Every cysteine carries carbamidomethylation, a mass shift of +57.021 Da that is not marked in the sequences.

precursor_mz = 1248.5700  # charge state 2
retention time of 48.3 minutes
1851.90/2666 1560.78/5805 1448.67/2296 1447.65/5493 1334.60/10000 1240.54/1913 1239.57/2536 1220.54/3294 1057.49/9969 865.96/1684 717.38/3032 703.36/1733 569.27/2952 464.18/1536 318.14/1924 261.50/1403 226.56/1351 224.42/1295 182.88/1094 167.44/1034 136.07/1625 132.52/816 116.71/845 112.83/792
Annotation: {"y5": 569.27, "y11": 1057.49, "y12 +Y": 1220.54, "y13 +N": 1334.60, "y15 +LL": 1560.78, "y17 +YQ": 1851.90, "p-H2O(2+)": 1239.57, "immonium Y": 136.07}
Ranking:
1. YPN[+0.9840]GPDYQLLNYGSGSSLSGSYR: more likely than not
2. YPNGPDYQLLNYGSGSSLSGSYR as its M+1 isotope: less likely
Source protein: Homeobox protein Hox-B5 (HOXB5, P09067); Position in protein: 13-35

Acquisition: Derived from Homo sapiens. Proteins were proteolysed with trypsin. Fragmentation mode: HCD.